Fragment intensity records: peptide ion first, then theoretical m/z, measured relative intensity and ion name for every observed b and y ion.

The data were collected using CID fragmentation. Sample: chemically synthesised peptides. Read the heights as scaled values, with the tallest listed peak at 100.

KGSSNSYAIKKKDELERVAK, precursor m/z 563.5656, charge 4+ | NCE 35
358.2267 2 y6++
422.7480 6 y7++
469.9245 2 b13+++
473.3195 1 y4
474.2307 1 b5
480.2614 1 y8++
486.2997 2 y12+++
509.9788 4 y13+++
512.9387 2 b14+++
544.3090 6 y9++
550.6334 5 b15+++
582.8222 2 b11++
593.3439 2 y15+++
602.3621 2 y5
608.3564 6 y10++
645.6813 1 b17+++
646.8697 2 b12++
660.3688 5 y17+++
672.4039 7 y11++
678.7041 2 b18+++
689.3795 7 y18+++
704.3832 9 b13++
708.3867 100 y19+++
715.4461 2 y6
724.3260 2 b7
728.9459 8 y12++
764.4645 13 y13++
768.9045 3 b14++
795.3632 3 b8
844.4887 2 y7
845.9962 3 y14++
889.9678 3 b16++
908.4472 2 b9
946.5336 2 y16++
959.5156 2 y8
990.0496 2 y17++

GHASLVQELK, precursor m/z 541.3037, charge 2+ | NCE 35
195.0876 39 b2
260.1969 13 y2
266.1248 24 b3
353.1568 5 b4
389.2395 3 y3
411.7089 3 b8++
466.2408 10 b5
512.7929 8 y9++
517.2980 11 y4
565.3093 9 b6
616.3665 20 y5
693.3679 5 b7
729.4505 13 y6
816.4825 59 y7
822.4105 21 b8
887.5197 100 y8
935.4945 12 b9

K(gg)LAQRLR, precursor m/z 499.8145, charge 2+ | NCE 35
175.1190 76 y1
278.1661 2 b4++
286.6850 10 y4++
288.2030 54 y2
322.2036 18 y5++
356.2292 68 b2
378.7456 13 y6++
412.7587 41 b6++
427.2664 78 b3
444.3041 25 y3
555.3250 66 b4
572.3627 16 y4
643.3998 31 y5
711.4260 58 b5
756.4839 8 y6
824.5101 100 b6

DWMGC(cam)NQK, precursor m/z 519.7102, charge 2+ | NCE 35
275.1714 3 y2
302.1135 68 b2
369.1571 5 y6++
389.2143 5 y3
433.1540 21 b3
462.1967 4 y7++
490.1755 5 b4
549.2449 7 y4
606.2664 81 y5
650.2061 4 b5
737.3069 100 y6
764.2491 2 b6
892.3076 3 b7

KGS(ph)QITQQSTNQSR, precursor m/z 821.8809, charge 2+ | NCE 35
262.1510 8 y2
353.1221 4 b3
390.2096 26 y3
410.6990 1 y7++
412.1891 1 b7++
474.7283 1 y8++
481.1806 2 b4
504.2525 20 y4
519.7344 1 b9++
525.2521 2 y9++
581.7942 3 y10++
594.2647 22 b5
605.3002 26 y5
645.8235 6 y11++
691.3090 7 b12++
692.3322 73 y6
695.3124 14 b6
729.3226 10 y12++
734.8250 1 b13++
757.8334 24 y13++
948.4493 53 y8
951.4296 29 b8
1038.4615 6 b9
1049.4971 100 y9
1139.5093 4 b10
1162.5811 28 y10
1253.5521 5 b11
1290.6396 45 y11
1381.6107 3 b12
1457.6381 6 y12
1468.6428 2 b13
1514.6595 2 y13